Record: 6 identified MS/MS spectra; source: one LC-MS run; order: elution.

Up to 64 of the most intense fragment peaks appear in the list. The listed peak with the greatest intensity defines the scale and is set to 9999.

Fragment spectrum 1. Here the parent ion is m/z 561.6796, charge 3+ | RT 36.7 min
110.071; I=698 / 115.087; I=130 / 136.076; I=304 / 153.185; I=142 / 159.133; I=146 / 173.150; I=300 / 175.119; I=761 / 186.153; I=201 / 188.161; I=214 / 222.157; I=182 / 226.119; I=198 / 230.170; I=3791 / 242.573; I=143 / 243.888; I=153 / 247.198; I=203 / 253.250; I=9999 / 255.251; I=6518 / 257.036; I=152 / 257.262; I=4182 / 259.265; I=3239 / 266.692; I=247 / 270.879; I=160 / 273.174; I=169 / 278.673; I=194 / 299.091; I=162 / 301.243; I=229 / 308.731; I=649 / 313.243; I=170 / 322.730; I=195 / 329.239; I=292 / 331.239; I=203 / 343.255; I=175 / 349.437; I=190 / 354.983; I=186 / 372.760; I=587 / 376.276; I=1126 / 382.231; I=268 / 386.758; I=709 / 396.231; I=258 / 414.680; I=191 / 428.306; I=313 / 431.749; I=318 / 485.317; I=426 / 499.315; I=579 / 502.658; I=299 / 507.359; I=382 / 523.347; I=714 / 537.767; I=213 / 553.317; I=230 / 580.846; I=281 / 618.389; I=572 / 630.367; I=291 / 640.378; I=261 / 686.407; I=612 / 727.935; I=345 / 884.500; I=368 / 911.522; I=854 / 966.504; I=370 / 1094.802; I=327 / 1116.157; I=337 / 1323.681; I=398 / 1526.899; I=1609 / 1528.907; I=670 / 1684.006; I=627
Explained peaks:
- 376.276: y1+
- 523.347: y2+
- 686.407: y3+
- 911.522: y5+
- 322.730: b2++
- 386.758: b3++
- 499.315: b5++
- 580.846: b6++
- 136.076: Imm-Y
- 230.170: cleaved tag
ID: (+229.16)-GK(+229.16)QPQYFK(+229.16)
Confidence: 0.90
Bond coverage: 5 of 7
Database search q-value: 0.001

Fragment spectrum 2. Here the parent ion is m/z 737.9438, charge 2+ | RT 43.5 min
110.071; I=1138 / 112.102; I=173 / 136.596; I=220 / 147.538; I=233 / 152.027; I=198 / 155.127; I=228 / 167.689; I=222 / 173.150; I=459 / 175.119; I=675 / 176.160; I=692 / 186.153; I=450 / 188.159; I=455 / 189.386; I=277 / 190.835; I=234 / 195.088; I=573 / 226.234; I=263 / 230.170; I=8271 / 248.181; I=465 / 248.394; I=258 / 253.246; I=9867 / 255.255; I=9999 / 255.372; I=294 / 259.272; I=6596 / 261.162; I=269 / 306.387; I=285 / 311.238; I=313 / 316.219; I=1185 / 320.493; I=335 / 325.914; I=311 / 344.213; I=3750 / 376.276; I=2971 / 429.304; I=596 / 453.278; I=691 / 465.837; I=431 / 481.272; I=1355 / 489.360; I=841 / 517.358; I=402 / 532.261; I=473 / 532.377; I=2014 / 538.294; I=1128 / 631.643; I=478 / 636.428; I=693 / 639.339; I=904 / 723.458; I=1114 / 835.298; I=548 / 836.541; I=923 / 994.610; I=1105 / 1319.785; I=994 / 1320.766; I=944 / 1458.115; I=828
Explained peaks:
- 376.276: y1+
- 489.360: y2+
- 636.428: y3+
- 723.458: y4+
- 836.541: y5+
- 994.610: y7+
- 344.213: b1+
- 481.272: b2+
- 538.294: b3+
- 639.339: b4+
- 316.219: a1+
- 453.278: a2+
- 110.071: Imm-H
- 230.170: cleaved tag
ID: (+229.16)-NHGTLSFLK(+229.16)
Confidence: 0.99
Bond coverage: 8 of 8
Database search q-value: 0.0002

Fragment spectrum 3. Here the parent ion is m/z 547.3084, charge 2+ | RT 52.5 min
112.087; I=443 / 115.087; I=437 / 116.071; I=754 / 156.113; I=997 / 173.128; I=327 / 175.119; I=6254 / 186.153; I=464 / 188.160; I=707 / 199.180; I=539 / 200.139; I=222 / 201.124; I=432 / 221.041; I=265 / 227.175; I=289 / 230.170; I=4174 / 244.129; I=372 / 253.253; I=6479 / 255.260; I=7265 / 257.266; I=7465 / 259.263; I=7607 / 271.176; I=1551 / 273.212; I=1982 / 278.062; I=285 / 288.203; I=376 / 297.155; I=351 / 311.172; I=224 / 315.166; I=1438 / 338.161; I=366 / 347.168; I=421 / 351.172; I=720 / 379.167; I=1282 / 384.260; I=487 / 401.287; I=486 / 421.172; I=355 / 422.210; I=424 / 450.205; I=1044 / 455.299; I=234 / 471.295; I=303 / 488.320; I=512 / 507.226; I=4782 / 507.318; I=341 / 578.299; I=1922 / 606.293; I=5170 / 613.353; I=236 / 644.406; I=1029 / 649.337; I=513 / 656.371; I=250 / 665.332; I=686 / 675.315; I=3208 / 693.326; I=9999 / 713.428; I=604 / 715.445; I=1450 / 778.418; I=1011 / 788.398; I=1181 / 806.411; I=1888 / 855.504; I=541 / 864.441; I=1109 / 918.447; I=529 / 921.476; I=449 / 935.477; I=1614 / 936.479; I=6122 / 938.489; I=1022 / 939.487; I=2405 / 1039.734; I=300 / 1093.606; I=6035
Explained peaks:
- 175.119: y1+
- 288.203: y2+
- 401.287: y3+
- 488.320: y4+
- 644.406: y6+
- 715.445: y7+
- 379.167: b1+
- 450.205: b2+
- 507.226: b3+
- 606.293: b4+
- 693.326: b5+
- 806.411: b6+
- 271.176: y2-NH3+
- 384.260: y3-NH3+
- 471.295: y4-NH3+
- 675.315: b5-H2O+
- 788.398: b6-H2O+
- 351.172: a1+
- 422.210: a2+
- 578.299: a4+
- 665.332: a5+
- 778.418: a6+
- 1093.606: p+
- 244.129: GVS internal
- 315.166: AGVS internal
- 112.087: Imm-R-NH3
- 230.170: cleaved tag
ID: [+229.1629]-C[+45.9877]AGVSLIR
Confidence: 0.90

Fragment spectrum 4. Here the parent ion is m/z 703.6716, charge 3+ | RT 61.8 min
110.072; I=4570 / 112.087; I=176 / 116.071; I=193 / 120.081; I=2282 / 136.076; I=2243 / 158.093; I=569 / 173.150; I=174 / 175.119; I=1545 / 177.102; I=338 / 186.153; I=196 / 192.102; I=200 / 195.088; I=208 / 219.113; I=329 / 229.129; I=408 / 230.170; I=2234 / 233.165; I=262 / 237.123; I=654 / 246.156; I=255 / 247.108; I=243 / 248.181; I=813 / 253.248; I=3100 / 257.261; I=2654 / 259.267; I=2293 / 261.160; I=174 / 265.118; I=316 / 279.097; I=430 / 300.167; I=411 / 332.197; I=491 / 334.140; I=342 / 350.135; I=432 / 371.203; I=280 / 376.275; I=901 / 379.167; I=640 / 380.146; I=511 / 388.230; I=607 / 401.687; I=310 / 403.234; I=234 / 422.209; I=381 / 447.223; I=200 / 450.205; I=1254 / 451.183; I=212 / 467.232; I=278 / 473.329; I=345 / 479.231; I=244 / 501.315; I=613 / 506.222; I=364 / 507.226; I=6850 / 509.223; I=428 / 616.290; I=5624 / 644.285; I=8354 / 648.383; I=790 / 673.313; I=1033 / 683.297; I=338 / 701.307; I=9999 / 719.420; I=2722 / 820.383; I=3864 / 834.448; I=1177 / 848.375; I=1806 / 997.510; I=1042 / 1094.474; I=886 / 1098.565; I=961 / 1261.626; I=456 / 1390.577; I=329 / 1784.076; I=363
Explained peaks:
- 175.119: y1+
- 246.156: y2+
- 388.230: y4+
- 501.315: y5+
- 648.383: y6+
- 719.420: y7+
- 834.448: y8+
- 997.510: y9+
- 1098.565: y10+
- 1261.626: y11+
- 379.167: b1+
- 450.205: b2+
- 507.226: b3+
- 644.285: b4+
- 701.307: b5+
- 848.375: b6+
- 506.222: b7++
- 1390.577: b10+
- 158.093: y1-NH3+
- 229.129: y2-NH3+
- 300.167: y3-NH3+
- 371.203: y4-NH3+
- 683.297: b5-H2O+
- 1094.474: b8-H2O+
- 422.209: a2+
- 479.231: a3+
- 616.290: a4+
- 673.313: a5+
- 820.383: a6+
- 195.088: GH internal
- 219.113: AF internal
- 233.165: FI-CO internal
- 237.123: YT-CO internal
- 247.108: YT-H2O internal
- 261.160: FI internal
- 265.118: YT internal
- 279.097: YD internal
- 332.197: AFI internal
- 334.140: DAF internal
- 350.135: YDA internal
- 380.146: TYD internal
- 403.234: AFIA internal
- 447.223: DAFI internal
- 451.183: TYDA internal
- 110.072: Imm-H
- 112.087: Imm-R-NH3
- 120.081: Imm-F
- 136.076: Imm-Y
- 230.170: cleaved tag
ID: [+229.1629]-C[+45.9877]AGHGFYTYDAFIAAAR
Confidence: 0.90

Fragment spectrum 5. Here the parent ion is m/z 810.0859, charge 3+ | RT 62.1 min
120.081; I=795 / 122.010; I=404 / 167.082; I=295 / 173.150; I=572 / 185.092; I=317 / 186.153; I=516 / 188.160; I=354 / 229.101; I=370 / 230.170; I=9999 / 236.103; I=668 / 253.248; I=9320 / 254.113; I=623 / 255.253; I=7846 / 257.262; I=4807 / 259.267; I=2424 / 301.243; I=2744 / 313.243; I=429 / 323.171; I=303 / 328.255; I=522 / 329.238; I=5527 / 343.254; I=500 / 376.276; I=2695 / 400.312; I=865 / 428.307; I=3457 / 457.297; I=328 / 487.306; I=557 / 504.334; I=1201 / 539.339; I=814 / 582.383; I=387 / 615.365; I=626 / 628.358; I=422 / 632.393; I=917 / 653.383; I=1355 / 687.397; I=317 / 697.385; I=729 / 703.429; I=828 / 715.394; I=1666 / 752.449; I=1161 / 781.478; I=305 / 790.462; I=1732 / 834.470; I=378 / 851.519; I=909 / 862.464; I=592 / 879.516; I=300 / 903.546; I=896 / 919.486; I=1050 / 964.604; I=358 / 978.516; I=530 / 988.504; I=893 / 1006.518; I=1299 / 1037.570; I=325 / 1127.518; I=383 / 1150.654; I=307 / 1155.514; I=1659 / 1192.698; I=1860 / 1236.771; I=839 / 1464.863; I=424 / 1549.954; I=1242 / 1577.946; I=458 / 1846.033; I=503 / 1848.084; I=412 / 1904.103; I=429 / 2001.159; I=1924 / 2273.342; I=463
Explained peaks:
- 376.276: y1+
- 504.334: y2+
- 632.393: y3+
- 703.429: y4+
- 790.462: y5+
- 903.546: y6+
- 343.254: b1+
- 457.297: b2+
- 628.358: b4+
- 715.394: b5+
- 862.464: b6+
- 919.486: b7+
- 1006.518: b8+
- 1155.514: b9+
- 487.306: y2-NH3+
- 615.365: y3-NH3+
- 697.385: b5-H2O+
- 988.504: b8-H2O+
- 687.397: a5+
- 834.470: a6+
- 978.516: a8+
- 1127.518: a9+
- 120.081: Imm-F
- 230.170: cleaved tag
ID: [+229.1629]-INNGSFGSC[+45.9877]PSSVISAQQK[+229.1629]
Confidence: 0.90
Likely also present: (+229.16)-VVPGPAEK(+229.16)PMIVVNYK(+229.16) (3+, m/z 810.16): b2+ 428.307, y2+ 539.339, b4+ 582.383, y3+ 653.383, y4+ 752.449, y5+ 851.519, b7+ 879.516, y6+ 964.604, y8+ 1192.698, b8+ 1236.771, b10+ 1464.863, y9+ 1549.954, b11+ 1577.946, y13+ 1904.103, y14+ 2001.159

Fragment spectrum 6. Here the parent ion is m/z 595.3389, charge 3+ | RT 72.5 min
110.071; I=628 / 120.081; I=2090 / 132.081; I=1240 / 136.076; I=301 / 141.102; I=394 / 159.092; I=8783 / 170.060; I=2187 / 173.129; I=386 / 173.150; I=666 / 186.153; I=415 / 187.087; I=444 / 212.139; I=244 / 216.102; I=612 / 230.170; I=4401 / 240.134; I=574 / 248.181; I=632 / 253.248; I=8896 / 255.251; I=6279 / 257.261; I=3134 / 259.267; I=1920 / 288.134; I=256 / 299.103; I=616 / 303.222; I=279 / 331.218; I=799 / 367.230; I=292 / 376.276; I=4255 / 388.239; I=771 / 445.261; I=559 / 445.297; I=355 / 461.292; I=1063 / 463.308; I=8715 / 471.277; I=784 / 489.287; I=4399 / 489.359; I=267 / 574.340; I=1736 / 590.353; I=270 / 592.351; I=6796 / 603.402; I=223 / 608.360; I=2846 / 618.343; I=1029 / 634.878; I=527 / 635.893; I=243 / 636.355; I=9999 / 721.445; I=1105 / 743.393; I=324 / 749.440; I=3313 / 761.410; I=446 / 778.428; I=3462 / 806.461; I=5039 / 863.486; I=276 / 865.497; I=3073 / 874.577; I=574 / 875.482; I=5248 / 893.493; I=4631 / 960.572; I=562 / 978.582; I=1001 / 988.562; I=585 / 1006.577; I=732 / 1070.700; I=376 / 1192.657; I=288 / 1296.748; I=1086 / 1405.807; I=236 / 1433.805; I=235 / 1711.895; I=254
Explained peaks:
- 376.276: y1+
- 463.308: y2+
- 592.351: y3+
- 778.428: y4+
- 331.218: b1+
- 388.239: b2+
- 489.287: b3+
- 636.355: b4+
- 749.440: b5+
- 806.461: b6+
- 893.493: b7+
- 1006.577: b8+
- 1192.657: b9+
- 445.297: y2-H2O+
- 574.340: y3-H2O+
- 761.410: y4-NH3+
- 471.277: b3-H2O+
- 618.343: b4-H2O+
- 875.482: b7-H2O+
- 988.562: b8-H2O+
- 303.222: a1+
- 461.292: a3+
- 608.360: a4+
- 721.445: a5+
- 865.497: a7+
- 978.582: a8+
- 120.081: Imm-F
- 159.092: Imm-W
- 230.170: cleaved tag
ID: (+229.16)-TGTFLGSLWESK(+229.16)
Confidence: 0.99
Bond coverage: 11 of 11
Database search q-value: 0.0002

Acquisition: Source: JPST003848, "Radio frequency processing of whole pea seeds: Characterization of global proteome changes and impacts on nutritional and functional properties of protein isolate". This one is from Lathyrus oleraceus subsp. oleraceus. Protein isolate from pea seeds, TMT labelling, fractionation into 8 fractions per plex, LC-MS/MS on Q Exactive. Conditions of this sample: material: seed protein isolate. Proteolysis: trypsin. Mass spectrometer: Q Exactive.